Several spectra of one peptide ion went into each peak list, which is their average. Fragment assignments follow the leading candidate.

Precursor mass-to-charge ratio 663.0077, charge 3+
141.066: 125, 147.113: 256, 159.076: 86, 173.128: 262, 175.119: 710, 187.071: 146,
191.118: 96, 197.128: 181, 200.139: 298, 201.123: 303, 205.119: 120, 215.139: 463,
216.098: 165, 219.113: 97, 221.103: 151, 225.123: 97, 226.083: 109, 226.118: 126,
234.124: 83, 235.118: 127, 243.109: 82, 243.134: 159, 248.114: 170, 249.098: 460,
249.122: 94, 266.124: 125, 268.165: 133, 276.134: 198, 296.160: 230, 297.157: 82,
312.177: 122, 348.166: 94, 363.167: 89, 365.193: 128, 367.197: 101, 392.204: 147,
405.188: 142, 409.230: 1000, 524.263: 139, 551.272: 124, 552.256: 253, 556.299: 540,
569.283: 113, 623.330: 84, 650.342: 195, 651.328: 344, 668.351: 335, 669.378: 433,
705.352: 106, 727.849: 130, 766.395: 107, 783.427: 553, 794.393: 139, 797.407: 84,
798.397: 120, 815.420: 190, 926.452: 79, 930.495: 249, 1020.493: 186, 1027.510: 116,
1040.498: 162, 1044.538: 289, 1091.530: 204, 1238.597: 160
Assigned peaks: 175.119 is y1, 205.119 is y3++, 235.118 is internal PH, 243.109 is internal QN, 248.114 is b2-H2O, 249.098 is b2-NH3, 266.124 is b2, 276.134 is internal FQ, 312.177 is y2, 348.166 is b3-NH3, 365.193 is b3, 405.188 is b4-NH3, 409.230 is y3, 551.272 is b5-H2O, 552.256 is b5-NH3, 556.299 is y4, 569.283 is b5, 650.342 is b6-H2O, 651.328 is b6-NH3, 668.351 is b6, 669.378 is y5, 766.395 is y6-NH3, 783.427 is y6, 797.407 is b7-H2O, 798.397 is b7-NH3, 815.420 is b7, 926.452 is b8-NH3, 930.495 is y7, 1027.510 is y8-NH3, 1040.498 is b9-NH3, 1044.538 is y8
Sequence: QHVGFVFQNFNLFPHR
Confidence in the match: 0.99
Other possibilities: none
Modified residues: none | Formula: C95H131N27O21 | Cleavages seen: 13 of 15 | Protein match: L-cystine transport system ATP-binding protein TcyN (tcyN, P37774) | Residues: 85-100 | Species: Escherichia coli | Order taken from the database: Q1-H2, G4-F5

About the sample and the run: Sample origin: Escherichia coli. Fragmentation | HCD.